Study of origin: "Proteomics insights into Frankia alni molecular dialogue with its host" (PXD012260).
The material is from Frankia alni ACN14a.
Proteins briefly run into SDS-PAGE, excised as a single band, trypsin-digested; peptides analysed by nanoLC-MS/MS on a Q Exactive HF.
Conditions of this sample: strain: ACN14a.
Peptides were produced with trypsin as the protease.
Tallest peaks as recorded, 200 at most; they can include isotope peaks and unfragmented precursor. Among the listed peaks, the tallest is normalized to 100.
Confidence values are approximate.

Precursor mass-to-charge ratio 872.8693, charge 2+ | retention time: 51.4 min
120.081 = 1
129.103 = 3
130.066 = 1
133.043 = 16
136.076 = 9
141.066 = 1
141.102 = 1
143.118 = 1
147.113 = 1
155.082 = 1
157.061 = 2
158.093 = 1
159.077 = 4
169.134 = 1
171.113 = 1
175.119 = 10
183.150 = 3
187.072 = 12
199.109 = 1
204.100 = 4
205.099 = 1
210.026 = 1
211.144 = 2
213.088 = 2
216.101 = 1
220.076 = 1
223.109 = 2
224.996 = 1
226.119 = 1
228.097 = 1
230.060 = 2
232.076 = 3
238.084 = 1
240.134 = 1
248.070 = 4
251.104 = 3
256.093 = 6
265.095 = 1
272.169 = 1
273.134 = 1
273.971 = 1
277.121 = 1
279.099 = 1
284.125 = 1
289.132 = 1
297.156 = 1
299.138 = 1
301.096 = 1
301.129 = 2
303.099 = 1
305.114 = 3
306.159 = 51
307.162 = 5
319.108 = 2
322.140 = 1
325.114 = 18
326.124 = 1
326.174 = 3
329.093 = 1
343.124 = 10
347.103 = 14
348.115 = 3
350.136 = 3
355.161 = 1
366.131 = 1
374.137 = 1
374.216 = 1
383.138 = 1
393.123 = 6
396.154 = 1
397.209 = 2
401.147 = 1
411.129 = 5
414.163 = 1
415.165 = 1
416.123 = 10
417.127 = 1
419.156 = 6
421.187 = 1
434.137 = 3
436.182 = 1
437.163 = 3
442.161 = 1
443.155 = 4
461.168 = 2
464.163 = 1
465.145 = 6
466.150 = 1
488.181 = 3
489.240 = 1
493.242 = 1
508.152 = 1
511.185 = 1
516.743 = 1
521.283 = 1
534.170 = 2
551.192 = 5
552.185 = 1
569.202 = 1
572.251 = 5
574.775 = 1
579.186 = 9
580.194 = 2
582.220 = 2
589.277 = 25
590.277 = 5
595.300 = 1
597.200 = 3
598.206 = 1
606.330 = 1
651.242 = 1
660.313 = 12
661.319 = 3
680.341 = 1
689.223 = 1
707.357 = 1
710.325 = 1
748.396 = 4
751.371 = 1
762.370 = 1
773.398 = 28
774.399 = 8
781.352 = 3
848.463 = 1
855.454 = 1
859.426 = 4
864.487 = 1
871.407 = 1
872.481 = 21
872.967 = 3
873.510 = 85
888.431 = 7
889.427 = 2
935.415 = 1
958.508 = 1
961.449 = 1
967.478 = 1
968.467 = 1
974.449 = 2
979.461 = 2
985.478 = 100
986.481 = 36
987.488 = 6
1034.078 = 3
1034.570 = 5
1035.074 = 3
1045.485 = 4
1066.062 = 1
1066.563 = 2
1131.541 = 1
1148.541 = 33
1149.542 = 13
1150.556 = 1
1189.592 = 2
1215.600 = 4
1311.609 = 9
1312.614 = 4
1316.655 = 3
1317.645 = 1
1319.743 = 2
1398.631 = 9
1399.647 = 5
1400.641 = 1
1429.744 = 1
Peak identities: 133.04 immonium C(cam), 136.08 immonium Y, 158.09 y1-NH3, 159.08 a2, 175.12 y1, 187.07 b2, 213.09 int. PD, 220.08 int. C(+57.02)S-CO, 223.11 int. SY-CO, 230.06 int. C(+57.02)S-H2O, 232.08 int. AC(+57.02), 240.13 int. APA, 248.07 int. C(+57.02)S, 251.10 int. SY, 284.13 int. PAD, 289.13 y2-NH3, 306.16 y2, 307.16 y2 M+1, 319.11 a3, 326.17 int. PDL, 329.09 b3-H2O, 347.10 b3, 355.16 int. APAD, 396.15 int. SYY-H2O, 397.21 int. PDLA, 414.16 int. SYY, 415.17 int. PADM, 416.12 b4-H2O, 417.13 b4-H2O M+1, 421.19 y3, 434.14 b4, 493.24 y9²⁺, 569.20 a5, 572.25 y5-NH3, 574.78 y10²⁺, 579.19 b5-H2O, 580.19 b5-H2O M+1, 589.28 y5, 590.28 y5 M+1, 597.20 b5, 598.21 b5 M+1, 660.31 y6, 661.32 y6 M+1, 773.40 y7, 774.40 y7 M+1, 888.43 y8, 889.43 y8 M+1, 985.48 y9, 986.48 y9 M+1, 987.49 y9 M+2, 1148.54 y10, 1149.54 y10 M+1, 1311.61 y11, 1312.61 y11 M+1, 1398.63 y12
ID: DAC(+57.02)SYYPDLAPADMR
ID confidence: 0.99
Mass error: +0.5 ppm
Bond coverage: 12 of 14
Organism: Frankia alni
Stretches of unproven order: D1-A2, P11-A12